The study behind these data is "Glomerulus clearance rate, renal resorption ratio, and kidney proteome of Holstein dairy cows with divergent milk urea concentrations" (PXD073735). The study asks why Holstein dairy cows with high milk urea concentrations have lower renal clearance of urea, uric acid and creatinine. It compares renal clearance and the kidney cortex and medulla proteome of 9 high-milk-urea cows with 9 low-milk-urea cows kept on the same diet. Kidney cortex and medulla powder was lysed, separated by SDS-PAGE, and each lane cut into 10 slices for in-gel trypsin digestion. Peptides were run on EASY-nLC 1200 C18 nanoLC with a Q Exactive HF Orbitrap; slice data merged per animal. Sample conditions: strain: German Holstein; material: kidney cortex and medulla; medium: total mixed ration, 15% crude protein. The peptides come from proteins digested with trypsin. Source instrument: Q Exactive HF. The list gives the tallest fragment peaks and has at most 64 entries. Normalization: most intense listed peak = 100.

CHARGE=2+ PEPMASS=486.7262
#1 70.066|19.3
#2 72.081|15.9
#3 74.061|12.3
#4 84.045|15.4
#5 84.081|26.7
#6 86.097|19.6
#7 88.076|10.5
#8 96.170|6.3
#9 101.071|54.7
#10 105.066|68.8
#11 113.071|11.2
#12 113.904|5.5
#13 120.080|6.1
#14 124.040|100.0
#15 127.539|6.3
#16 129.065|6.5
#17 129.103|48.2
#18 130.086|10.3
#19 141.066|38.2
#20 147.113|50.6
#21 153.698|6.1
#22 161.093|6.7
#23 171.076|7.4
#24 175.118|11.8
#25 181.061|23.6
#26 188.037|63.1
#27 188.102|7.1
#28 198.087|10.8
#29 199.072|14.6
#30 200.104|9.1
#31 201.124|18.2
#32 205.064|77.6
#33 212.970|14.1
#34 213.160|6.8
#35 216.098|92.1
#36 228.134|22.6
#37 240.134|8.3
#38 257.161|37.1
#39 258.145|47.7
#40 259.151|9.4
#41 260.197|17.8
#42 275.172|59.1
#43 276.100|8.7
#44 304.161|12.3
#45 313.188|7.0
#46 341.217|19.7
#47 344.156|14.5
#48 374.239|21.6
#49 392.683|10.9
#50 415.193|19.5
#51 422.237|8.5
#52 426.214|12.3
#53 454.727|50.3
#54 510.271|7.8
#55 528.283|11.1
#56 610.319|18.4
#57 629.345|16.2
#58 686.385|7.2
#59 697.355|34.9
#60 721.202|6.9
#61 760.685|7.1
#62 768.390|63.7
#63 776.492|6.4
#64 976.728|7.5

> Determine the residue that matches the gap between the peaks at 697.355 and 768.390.
Delta = 71.035; match: alanine (A) (residue mass 71.037).

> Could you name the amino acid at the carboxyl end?
Lysine, written K.

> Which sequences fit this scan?
- GM(ox)ASTSFQK [99%]

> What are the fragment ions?
  205.064 b2
  768.390 y7
  275.172 y2
  101.071 Q immonium
  147.113 y1
  454.727 parent-CH4SO^2
  129.103 y1-H2O
  258.145 y2-NH3
  141.066 b2-CH4SO
  257.161 y2-H2O
  697.355 y6
  84.081 K-NH3 immonium
  610.319 y5
  84.045 Q-NH3 immonium
  74.061 T immonium
  130.086 y1-NH3
  276.100 b3
  422.237 y3
  120.080 F immonium

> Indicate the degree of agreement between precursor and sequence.
The calculated m/z equals 486.7264; accordingly, the error equals -0.4 ppm.

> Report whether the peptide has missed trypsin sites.
Count: 0.

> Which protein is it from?
Large ribosomal subunit protein bL9m (MRPL9, Q2TBK2), residues 259 to 267.